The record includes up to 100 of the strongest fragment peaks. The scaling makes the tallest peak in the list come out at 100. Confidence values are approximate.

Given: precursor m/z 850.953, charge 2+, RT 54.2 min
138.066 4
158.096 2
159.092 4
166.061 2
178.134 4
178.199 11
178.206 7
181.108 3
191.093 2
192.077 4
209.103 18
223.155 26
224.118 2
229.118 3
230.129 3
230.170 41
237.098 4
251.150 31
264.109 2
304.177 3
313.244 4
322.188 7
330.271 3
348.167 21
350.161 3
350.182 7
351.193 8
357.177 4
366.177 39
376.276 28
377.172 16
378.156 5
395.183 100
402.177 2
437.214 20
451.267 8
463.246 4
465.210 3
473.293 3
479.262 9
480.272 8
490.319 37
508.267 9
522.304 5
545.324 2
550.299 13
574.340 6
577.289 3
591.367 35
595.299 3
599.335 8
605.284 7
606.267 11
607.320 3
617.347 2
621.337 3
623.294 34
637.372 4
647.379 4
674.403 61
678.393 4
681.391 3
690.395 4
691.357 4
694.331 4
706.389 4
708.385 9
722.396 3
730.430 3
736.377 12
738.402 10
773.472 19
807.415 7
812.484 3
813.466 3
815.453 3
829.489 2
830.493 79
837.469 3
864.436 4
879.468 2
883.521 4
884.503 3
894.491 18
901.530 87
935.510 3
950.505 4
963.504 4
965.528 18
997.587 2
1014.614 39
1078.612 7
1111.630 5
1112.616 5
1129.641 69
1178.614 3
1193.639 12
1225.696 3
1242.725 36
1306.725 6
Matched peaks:
y1 +K[+229.1629]: 376.276
y2 +N: 490.319
y3 +T: 591.367
y4 +M[+15.9949]: 738.402
y5 +V: 837.469
y6 +G: 894.491
y7 +A: 965.528
y8 +I: 1078.612
y9 +D: 1193.639
y10 +L: 1306.725
y11²⁺ +H: 722.396
b3 +WAH: 395.183
b4 +L: 508.267
b5 +D: 623.294
b6 +I: 736.377
b7 +A: 807.415
b8 +G: 864.436
b9 +V: 963.504
y2-NH3: 473.293
y3-NH3: 574.340
y4-CH4SO: 674.403
y5-CH4SO: 773.472
y6-CH4SO: 830.493
y7-CH4SO: 901.530
y8-CH4SO: 1014.614
y9-CH4SO: 1129.641
y10-CH4SO: 1242.725
y11-CH4SO²⁺: 690.395
b3-H2O: 377.172
b5-H2O: 605.284
a2: 230.129
a4: 480.272
a5: 595.299
a6: 708.385
a9: 935.510
AHL internal: 322.188
DIAG internal: 357.177
HLD internal: 366.177
AHLD internal: 437.214
HLDI internal: 479.262
W immonium: 159.092
cleaved tag: 230.170
Sequence: WAHLDIAGVM[+15.9949]TNK[+229.1629]
P(correct): 99%
Other candidates: none
Modified residues: oxidation on M10 and a TMT 6/10/11-plex tag on K13
Chemical formula: C73[13C]4H122N19[15N]O21S
Calculated mass: 1699.8919 Da
Source protein: Cytosol aminopeptidase (Lap3, Q9CPY7)
Position in protein: 477-489
Measured neutral mass: 1699.891 Da
Order not shown by the fragments: W1-A2

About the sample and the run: The sample originates from Mus musculus. Proteolysis: trypsin. Instrument: Orbitrap Fusion Lumos (fragmentation by HCD).